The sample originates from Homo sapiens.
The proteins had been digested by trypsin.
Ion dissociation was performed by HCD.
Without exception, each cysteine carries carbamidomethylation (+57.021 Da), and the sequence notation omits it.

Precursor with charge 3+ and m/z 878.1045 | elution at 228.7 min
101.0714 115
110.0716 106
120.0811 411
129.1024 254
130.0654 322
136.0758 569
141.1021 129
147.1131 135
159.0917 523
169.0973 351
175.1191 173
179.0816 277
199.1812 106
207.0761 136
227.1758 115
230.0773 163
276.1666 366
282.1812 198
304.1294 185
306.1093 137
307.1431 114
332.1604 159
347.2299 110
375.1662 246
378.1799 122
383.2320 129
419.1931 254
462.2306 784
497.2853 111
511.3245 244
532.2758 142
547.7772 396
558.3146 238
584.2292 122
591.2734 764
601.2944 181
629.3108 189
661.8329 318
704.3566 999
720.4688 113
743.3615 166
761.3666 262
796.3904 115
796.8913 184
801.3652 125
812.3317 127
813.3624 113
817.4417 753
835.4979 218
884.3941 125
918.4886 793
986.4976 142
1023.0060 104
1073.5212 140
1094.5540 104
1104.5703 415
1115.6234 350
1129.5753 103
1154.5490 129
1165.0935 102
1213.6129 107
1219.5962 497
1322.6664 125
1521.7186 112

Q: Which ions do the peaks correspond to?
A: 704.36 -> y(6)+ | 918.49 -> y(8)+ | 462.23 -> y(4)+ | 591.27 -> y(5)+ | 817.44 -> y(7)+ | 136.08 -> Y immonium | 159.09 -> W immonium | 1219.60 -> y(10)+ | 1104.57 -> y(9)+ | 276.17 -> y(2)+ | 169.10 -> PA internal | 179.08 -> a(1)+ | 375.17 -> b(3)+ | 511.32 -> PALTK internal | 282.18 -> PAL internal | 304.13 -> b(2)+ | 601.29 -> y(10)-H2O++ | 175.12 -> y(1)+ | 207.08 -> b(1)+ | 383.23 -> PALT internal | 141.10 -> PA-CO internal | 584.23 -> PENQD internal | 101.07 -> Q immonium | 227.18 -> LL internal | 1213.61 -> y(21)++ | 199.18 -> LL-CO internal | 1129.58 -> y(19)++ | 1165.09 -> y(20)++

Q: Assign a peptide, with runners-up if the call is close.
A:
- (carb)-YPALTKPENQDIDWTLLEGETR [99%]

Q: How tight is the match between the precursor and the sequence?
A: The calculated value is m/z 878.1012, and the resulting error is +3.8 ppm.

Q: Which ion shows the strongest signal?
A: m/z 704.3566 represents y(6)+, namely the last 6 residues (LEGETR), charge 1+.

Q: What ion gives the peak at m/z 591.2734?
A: m/z 591.2734: y(5)+, the last 5 residues (EGETR), charge 1+.